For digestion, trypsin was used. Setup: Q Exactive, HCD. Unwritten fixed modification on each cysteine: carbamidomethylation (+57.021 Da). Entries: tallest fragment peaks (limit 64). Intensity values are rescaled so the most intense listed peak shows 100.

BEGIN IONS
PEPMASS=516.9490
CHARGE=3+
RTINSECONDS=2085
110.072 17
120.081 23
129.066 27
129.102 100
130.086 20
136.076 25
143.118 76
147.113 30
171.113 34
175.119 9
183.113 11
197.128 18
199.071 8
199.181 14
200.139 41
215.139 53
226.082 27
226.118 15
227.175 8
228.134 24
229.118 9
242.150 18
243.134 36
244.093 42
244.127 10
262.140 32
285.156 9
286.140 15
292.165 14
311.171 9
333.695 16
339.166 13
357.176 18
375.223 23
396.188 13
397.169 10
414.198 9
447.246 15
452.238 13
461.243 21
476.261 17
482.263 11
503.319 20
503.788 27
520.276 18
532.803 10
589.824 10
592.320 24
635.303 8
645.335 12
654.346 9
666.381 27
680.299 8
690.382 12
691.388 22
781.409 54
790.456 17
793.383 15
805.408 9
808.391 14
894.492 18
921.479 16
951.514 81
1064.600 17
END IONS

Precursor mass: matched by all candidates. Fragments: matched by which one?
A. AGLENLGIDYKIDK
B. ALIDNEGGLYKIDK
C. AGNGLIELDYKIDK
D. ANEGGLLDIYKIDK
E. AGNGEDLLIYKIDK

It's A: AGLENLGIDYKIDK. Matched b and y ions per candidate: 16 for A, 6 for B, 9 for C, 7 for D and 7 for E.

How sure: 99%
Fragment matches: b2 = 129.066 | y1-H2O = 129.102 | y1-NH3 = 130.086 | immonium Y = 136.076 | y1 = 147.113 | b3 = 242.150 | y2-H2O = 244.127 | y2 = 262.140 | int. NLG = 285.156 | int. GID = 286.140 | y5(2+) = 333.695 | int. LEN-H2O = 339.166 | int. LEN = 357.176 | y3 = 375.223 | int. GLEN = 414.198 | y8(2+) = 476.261 | y4 = 503.319 | int. IDYK = 520.276 | y9(2+) = 532.803 | y10(2+) = 589.824 | y11-H2O(2+) = 645.335 | y11(2+) = 654.346 | y5 = 666.381 | y6 = 781.409 | y7 = 894.492 | y8 = 951.514 | y9 = 1064.600